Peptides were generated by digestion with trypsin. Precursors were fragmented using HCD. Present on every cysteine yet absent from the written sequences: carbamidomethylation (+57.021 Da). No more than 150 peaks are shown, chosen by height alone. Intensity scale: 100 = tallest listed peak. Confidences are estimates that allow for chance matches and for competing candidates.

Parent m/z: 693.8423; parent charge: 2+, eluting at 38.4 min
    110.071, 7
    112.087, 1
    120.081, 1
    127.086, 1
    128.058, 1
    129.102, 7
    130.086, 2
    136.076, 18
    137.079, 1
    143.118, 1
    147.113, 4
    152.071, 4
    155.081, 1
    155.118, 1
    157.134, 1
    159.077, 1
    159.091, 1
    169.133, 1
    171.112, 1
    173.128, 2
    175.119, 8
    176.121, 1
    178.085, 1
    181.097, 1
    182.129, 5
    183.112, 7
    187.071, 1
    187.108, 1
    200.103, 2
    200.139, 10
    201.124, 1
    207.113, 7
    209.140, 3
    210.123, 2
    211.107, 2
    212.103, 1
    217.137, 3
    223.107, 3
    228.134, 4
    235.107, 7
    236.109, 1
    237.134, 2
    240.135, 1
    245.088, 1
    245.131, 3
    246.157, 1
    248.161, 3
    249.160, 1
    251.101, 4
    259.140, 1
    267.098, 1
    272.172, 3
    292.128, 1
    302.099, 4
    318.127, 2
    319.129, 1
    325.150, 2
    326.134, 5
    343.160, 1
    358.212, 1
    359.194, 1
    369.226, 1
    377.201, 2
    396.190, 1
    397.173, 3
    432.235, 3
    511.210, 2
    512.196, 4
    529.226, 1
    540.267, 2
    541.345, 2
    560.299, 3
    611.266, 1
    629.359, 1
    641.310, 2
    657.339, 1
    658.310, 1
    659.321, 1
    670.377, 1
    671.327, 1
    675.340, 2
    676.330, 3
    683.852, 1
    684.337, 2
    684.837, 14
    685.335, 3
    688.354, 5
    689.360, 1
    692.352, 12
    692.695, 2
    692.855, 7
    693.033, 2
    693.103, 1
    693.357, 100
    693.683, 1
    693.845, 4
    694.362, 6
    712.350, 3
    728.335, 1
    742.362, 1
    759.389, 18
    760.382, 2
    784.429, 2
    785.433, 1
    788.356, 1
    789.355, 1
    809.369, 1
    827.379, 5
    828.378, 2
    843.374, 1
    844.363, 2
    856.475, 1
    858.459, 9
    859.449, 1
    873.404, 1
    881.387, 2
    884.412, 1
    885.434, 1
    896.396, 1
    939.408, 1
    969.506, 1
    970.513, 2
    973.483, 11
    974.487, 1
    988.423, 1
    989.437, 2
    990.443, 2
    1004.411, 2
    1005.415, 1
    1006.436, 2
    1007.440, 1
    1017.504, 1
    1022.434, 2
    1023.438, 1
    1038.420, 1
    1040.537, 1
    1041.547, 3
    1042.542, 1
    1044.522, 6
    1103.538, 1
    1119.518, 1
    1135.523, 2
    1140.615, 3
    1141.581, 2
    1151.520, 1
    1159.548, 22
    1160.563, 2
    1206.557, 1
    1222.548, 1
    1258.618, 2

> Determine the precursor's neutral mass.
Mass (neutral) 1385.670 Da, computed as (m/z − 1.00728) × 2.

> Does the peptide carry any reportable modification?
No, nothing to report.

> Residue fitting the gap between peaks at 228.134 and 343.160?
The distance between the peaks is 115.026, which fits the residue mass of aspartate (D), 115.027.

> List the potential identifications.
QVDADVAQQWAR, probability 99%

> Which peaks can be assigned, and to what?
immonium R-NH3 = 112.087, int. VA-CO = 143.118, int. DA-CO = 159.077, immonium W = 159.091, int. VA = 171.112, y1 = 175.119, y1 iso1 = 176.121, int. DA = 187.071, int. AQ = 200.103, a2 = 200.139, b2-H2O = 210.123, b2-NH3 = 211.107, b2 = 228.134, y2 = 246.157, int. DAD = 302.099, b3-H2O = 325.150, b3-NH3 = 326.134, b3 = 343.160, b4-H2O = 396.190, b4-NH3 = 397.173, y3 = 432.235, b5-H2O = 511.210, b5-NH3 = 512.196, b5 = 529.226, y4 = 560.299, b6-NH3 = 611.266, y5-NH3 = 671.327, precursor-H2O²⁺ = 684.837, precursor-H2O²⁺ iso1 = 685.335, y5 = 688.354, y5 iso1 = 689.360, precursor²⁺ = 693.845, y6-NH3 = 742.362, y6 = 759.389, y7 = 858.459, y8 = 973.483, y8 iso1 = 974.487, y9 = 1044.522, y10 = 1159.548, y11 = 1258.618